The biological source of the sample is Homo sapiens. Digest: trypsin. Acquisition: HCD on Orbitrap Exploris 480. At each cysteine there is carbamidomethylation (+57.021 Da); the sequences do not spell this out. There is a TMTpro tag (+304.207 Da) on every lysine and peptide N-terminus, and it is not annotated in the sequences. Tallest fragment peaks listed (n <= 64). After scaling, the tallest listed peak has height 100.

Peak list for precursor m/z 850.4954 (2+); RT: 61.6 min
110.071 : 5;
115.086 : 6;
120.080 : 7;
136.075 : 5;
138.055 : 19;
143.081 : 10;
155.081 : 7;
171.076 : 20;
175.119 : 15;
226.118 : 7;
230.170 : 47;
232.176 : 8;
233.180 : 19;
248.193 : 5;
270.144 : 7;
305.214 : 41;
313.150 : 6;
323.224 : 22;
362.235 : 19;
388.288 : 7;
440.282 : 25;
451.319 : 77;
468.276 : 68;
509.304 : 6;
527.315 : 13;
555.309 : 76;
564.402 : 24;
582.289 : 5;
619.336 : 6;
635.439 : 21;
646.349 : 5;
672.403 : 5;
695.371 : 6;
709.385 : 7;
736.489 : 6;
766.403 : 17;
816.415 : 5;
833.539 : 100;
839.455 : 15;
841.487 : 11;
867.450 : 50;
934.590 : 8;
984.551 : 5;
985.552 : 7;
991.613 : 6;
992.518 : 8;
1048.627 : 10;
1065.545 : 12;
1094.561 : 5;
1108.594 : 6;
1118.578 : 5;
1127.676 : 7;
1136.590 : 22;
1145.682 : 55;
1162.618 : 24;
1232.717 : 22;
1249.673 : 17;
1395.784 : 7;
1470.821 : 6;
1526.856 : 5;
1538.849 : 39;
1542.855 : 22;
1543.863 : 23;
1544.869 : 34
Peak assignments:
136.075	imm Y
155.081	int(PG)
270.144	int(PTA)
305.214	whole tag
313.150	int(PGGT)
440.282	a(1)+
451.319	y(1)+
468.276	b(1)+
527.315	a(2)+
555.309	b(2)+
564.402	y(2)+
635.439	y(3)+
709.385	b(4)+
736.489	y(4)+
766.403	b(5)+
833.539	y(5)+
839.455	a(6)+
841.487	parent-H2O++
867.450	b(6)+
934.590	y(6)+
991.613	y(7)+
1048.627	y(8)+
1065.545	b(8)+
1108.594	a(9)+
1118.578	b(9)-H2O+
1127.676	y(9)-H2O+
1136.590	b(9)+
1145.682	y(9)+
1232.717	y(10)+
1249.673	b(10)+
Possible sequences: {"YSPGGTPTAIK": 0.99}
Explained intensity: 63% | Bonds covered: 10 of 10 | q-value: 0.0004 | From protein: Plasma kallikrein (KLKB1, P03952) | Protein positions: 170-180 | Species: Homo sapiens | Order not fixed by the main ion series: none